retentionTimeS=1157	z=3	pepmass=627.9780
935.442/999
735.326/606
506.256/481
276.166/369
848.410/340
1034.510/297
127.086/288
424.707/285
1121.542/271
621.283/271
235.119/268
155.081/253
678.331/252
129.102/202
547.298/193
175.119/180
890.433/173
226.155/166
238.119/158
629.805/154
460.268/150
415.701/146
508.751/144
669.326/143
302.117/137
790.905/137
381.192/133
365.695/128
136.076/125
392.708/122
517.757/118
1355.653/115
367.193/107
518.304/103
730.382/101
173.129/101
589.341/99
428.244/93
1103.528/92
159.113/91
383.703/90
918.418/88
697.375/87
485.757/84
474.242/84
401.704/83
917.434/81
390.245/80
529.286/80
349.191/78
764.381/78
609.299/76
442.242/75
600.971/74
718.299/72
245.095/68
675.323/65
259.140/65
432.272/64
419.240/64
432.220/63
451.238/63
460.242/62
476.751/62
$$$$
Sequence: GPM(+15.99)PKPHSVSLNDTETR
Estimated probability: 0.99
Mods: oxidation on M3
Molecular formula: C78H128N24O28S
Share of listed intensity explained: 74%
Backbone bonds with an ion: 13 of 16
Source protein: Vesicle-associated membrane protein-associated protein A (VAPA, Q9P0L0)
Observed mass: 1880.912 Da
Annotated peaks: a2 127.086; b2 155.081; y1 175.119; int(PK) 226.155; int(PH) 235.119; b3-64 238.119; int(PM(+15.99)) 245.095; y2-17 259.140; y2 276.166; b3 302.117; b7^2+ 381.192; b8-18^2+ 415.701; b8^2+ 424.707; int(PKPH) 460.268; b9^2+ 474.242; y4 506.256; b10-18^2+ 508.751; b10^2+ 517.757; int(PKPHS) 547.298; y5 621.283; y11^2+ 629.805; y12-18^2+ 669.326; y12^2+ 678.331; b7-64 697.375; y6-17 718.299; y6 735.326; y14^2+ 790.905; b8 848.410; y8-18 917.434; y8-17 918.418; y8 935.442; b10 1034.510; y10-18 1103.528; y10 1121.542; y12 1355.653

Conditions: Species: Homo sapiens. Frag. method: HCD.